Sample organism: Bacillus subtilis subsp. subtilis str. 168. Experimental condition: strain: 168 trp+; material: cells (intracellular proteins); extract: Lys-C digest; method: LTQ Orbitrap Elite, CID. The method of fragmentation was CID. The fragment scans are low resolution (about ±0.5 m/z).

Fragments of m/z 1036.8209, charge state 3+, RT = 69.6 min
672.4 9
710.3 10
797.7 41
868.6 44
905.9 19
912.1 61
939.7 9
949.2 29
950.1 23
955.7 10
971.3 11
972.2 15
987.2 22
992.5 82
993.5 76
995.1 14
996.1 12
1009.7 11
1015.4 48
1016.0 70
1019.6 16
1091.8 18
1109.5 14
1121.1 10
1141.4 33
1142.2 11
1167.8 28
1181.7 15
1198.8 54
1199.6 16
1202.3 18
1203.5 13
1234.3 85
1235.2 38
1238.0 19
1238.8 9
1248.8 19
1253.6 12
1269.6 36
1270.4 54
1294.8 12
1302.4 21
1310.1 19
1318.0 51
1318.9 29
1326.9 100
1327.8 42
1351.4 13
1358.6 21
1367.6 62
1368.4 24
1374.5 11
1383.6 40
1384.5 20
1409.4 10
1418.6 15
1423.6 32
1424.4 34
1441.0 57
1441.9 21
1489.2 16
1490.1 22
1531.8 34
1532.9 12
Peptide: MPDLNAADVEAAMRM(+15.99)VEGTARSMGIVIED (uncertain, 55%); or MPDLNAADVEAAM(+15.99)RMVEGTARSMGIVIED (uncertain, 40%)
Too few site-determining ions to place the modification firmly.
From protein: Large ribosomal subunit protein uL11 (rplK, Q06796)
Location: 113-141
Observed mass: 3107.441 Da
Assigned peaks (first sequence):
672.4 9 n/a
710.3 10 n/a
797.7 41 n/a
868.6 44 n/a
905.9 19 n/a
912.1 61 b26³⁺
939.7 9 n/a
949.2 29 n/a
950.1 23 n/a
955.7 10 n/a
971.3 11 n/a
972.2 15 n/a
987.2 22 n/a
992.5 82 b28³⁺
993.5 76 n/a
995.1 14 n/a
996.1 12 n/a
1009.7 11 n/a
1015.4 48 n/a
1016.0 70 n/a
1019.6 16 y9
1091.8 18 y20²⁺
1109.5 14 b11-H2O
1121.1 10 n/a
1141.4 33 y21²⁺
1142.2 11 n/a
1167.8 28 n/a
1181.7 15 n/a
1198.8 54 y22²⁺
1199.6 16 n/a
1202.3 18 n/a
1203.5 13 n/a
1234.3 85 y23²⁺
1235.2 38 n/a
1238.0 19 n/a
1238.8 9 n/a
1248.8 19 y12
1253.6 12 n/a
1269.6 36 y24²⁺
1270.4 54 n/a
1294.8 12 n/a
1302.4 21 n/a
1310.1 19 n/a
1318.0 51 b25²⁺
1318.9 29 n/a
1326.9 100 y25²⁺
1327.8 42 n/a
1351.4 13 n/a
1358.6 21 n/a
1367.6 62 b26²⁺
1368.4 24 n/a
1374.5 11 n/a
1383.6 40 y26²⁺
1384.5 20 n/a
1409.4 10 n/a
1418.6 15 n/a
1423.6 32 b27²⁺
1424.4 34 n/a
1441.0 57 y27²⁺
1441.9 21 n/a
1489.2 16 y28²⁺
1490.1 22 n/a
1531.8 34 n/a
1532.9 12 n/a